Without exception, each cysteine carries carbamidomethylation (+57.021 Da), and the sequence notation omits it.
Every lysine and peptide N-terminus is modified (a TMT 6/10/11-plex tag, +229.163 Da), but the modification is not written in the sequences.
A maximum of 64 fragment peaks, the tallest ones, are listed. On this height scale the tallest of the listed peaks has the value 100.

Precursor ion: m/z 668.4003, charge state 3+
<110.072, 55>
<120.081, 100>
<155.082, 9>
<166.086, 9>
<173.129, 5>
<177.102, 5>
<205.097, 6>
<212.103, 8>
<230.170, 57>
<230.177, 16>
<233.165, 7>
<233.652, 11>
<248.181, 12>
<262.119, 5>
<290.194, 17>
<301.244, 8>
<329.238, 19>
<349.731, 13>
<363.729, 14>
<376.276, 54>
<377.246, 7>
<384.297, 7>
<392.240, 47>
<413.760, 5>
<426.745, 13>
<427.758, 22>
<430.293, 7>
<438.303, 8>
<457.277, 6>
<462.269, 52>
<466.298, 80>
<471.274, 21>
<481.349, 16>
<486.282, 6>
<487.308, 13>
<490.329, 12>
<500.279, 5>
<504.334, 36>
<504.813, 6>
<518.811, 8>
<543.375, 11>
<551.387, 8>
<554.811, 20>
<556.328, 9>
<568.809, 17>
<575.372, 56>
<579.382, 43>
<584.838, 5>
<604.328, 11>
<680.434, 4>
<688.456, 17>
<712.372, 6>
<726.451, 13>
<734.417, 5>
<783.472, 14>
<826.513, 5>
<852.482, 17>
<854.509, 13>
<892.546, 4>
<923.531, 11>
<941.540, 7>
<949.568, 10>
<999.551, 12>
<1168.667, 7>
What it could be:
#1 VHLFGASLGGFLAQK, probability 0.99
Chemical formula: C89[13C]8H153N21[15N]2O22; Matched intensity: 76%; Backbone bonds with an ion: 14 of 14; From protein: Maspardin (SPG21, Q9NZD8); Residues the ladder does not order: none
Assignments:
immonium F 120.081
b2 466.298
tag ion 230.170
y3 575.372
immonium H 110.072
y1 376.276
b7-H2O++ 462.269
b5++ 392.240
b3 579.382
y2 504.334
b6++ 427.758
b7++ 471.274
b1 329.238
b3++ 290.194
y4 688.456
b5 783.472
b4++ 363.729
y2-NH3 487.308
b4 726.451
b6 854.509
b7-H2O 923.531
b2++ 233.652
y7 949.568
b9++ 556.328
a2 438.303
b8-H2O++ 518.811
a3 551.387
a1 301.244
b7 941.540
b10 1168.667
int. FG 205.097
int. GGF 262.119
a6 826.513
int. FG-CO 177.102
b10++ 584.838
y6 892.546

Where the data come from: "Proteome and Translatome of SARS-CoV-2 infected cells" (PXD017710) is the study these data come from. Sample: Homo sapiens. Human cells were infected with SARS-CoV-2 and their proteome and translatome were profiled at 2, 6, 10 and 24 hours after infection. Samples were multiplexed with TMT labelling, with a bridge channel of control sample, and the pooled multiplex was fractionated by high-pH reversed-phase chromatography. Recorded for this sample: run type: fraction series; material: cells; fraction: 8. Proteins were digested with trypsin. Fragmentation: HCD; instrument: Q Exactive HF.